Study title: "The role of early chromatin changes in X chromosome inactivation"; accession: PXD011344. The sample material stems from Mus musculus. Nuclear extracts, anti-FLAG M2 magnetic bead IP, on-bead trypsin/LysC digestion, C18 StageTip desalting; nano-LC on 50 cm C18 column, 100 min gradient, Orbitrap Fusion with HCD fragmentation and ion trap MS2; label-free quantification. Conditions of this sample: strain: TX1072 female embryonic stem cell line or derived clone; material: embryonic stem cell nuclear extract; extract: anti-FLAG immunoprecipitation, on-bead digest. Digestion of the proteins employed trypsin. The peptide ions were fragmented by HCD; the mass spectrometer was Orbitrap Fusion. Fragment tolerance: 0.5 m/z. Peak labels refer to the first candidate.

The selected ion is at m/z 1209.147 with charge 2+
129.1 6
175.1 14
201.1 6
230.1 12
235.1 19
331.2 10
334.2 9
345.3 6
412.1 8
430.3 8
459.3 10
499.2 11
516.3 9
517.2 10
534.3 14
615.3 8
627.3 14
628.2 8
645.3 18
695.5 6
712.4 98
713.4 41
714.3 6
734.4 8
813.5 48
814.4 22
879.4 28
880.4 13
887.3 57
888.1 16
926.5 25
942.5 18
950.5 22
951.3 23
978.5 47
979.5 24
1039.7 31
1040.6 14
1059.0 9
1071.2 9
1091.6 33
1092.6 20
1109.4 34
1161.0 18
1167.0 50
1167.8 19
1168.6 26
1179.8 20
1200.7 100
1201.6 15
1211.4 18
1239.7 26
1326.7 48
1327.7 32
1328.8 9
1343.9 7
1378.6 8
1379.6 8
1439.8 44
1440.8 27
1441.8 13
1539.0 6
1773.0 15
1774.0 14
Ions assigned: 175.1 (y1 +R); 331.2 (y3 +GV); 459.3 (y4 +Q); 615.3 (y6 +GV); 712.4 (y7 +P); 813.5 (y8 +T); 926.5 (y9 +L); 1039.7 (y10 +L); 1168.6 (y11 +E); 1239.7 (y12 +A); 1326.7 (y13 +S); 1439.8 (y14 +L); 1539.0 (y15 +V); 1773.0 (y17 +PH); 887.3 (y17++); 951.3 (y18++ +Q); 1109.4 (y21++ +TQS); 201.1 (b2 +AE); 430.3 (b4 +TQ); 517.2 (b5 +S); 645.3 (b6 +Q); 879.4 (b8 +PH); 978.5 (b9 +V); 1091.6 (b10 +L); 1378.6 (b13 +SAE); 695.5 (y7-NH3); 412.1 (b4-H2O); 499.2 (b5-H2O); 627.3 (b6-H2O); 950.5 (a9); 713.4 (y7 iso1); 814.4 (y8 iso1); 880.4 (b8 iso1); 979.5 (b9 iso1); 1040.6 (y10 iso1); 1092.6 (b10 iso1); 1327.7 (y13 iso1); 1379.6 (b13 iso1); 1440.8 (y14 iso1); 1774.0 (y17 iso1)
Best candidate: AETQSQPHVLSAELLTPGVQGVR
How sure: confident
Molecular formula: C104H173N31O35; Calculated monoisotopic mass: 2416.2710 Da; Share of listed intensity explained: 70%; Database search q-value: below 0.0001; Measured neutral mass: 2416.279 Da; Order not fixed by the main ion series: A1-E2, T3-Q4, P7-H8, G18-V19, G21-V22